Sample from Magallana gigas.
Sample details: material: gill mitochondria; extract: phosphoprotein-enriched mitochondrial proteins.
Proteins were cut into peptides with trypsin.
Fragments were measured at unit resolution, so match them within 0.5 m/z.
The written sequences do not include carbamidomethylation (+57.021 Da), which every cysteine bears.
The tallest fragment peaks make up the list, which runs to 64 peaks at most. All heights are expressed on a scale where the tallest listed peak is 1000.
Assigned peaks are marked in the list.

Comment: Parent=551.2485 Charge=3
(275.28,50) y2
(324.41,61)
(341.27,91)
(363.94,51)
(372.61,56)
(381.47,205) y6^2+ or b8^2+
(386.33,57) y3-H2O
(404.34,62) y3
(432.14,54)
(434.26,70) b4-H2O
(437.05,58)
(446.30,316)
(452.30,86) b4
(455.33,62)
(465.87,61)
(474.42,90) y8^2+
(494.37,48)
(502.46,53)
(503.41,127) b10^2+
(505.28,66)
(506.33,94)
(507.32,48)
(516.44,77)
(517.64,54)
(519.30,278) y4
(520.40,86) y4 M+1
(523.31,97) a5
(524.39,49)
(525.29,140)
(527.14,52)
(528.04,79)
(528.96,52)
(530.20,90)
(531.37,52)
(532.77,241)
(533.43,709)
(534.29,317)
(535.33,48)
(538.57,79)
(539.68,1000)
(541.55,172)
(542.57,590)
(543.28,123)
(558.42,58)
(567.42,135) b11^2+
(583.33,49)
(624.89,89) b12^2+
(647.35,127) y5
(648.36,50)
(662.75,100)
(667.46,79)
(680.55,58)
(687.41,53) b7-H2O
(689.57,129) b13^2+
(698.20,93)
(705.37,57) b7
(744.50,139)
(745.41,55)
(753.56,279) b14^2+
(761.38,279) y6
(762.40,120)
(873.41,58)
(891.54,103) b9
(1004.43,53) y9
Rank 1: EGHQVPGGENQDEQK 99%
Elemental formula: C66H102N22O28
Share of listed intensity explained: 30%
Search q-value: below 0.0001
From protein: Uncharacterized protein (A0A8W8JNM4)
Residues: 214-228
Species: Magallana gigas
Measured neutral mass: 1650.724 Da
Order not shown by the fragments: E1-Q4, V5-P6, G8-E9